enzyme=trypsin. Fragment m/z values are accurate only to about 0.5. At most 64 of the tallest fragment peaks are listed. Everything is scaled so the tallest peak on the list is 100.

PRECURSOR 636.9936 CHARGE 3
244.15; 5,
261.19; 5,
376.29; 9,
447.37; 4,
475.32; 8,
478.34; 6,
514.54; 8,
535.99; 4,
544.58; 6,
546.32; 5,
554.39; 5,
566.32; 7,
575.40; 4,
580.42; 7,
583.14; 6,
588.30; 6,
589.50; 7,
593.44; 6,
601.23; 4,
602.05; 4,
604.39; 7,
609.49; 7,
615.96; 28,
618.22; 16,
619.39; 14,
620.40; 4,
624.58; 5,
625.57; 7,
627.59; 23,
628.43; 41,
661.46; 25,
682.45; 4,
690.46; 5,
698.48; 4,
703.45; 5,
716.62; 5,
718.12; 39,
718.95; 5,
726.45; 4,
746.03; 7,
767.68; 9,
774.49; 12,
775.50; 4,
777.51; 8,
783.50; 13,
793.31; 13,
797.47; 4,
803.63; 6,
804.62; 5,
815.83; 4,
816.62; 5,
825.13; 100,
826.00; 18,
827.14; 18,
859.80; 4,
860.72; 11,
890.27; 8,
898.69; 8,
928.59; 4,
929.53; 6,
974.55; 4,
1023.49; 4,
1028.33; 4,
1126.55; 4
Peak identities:
825.13  y15^2+
718.12  y13^2+
661.46  y12^2+
618.22  y11^2+
793.31  y7
376.29  b3
767.68  y14^2+
898.69  y16^2+
475.32  b4
588.30  b5
478.34  y4
593.44  y5
261.19  b2
716.62  b13^2+
575.40  y5-H2O
Best hit: LM(+15.99)DVISPTDKTVDALM(+15.99)K (prob. 0.99)
Modified residues: oxidation on M2 and oxidation on M16; Precursor error: +0.3 ppm; Intensity explained: 40%; Backbone bonds with an ion: 9 of 16; Precursor neutral mass: 1907.959 Da; Residues the ladder does not order: P7-K10, T11-V12, A14-K17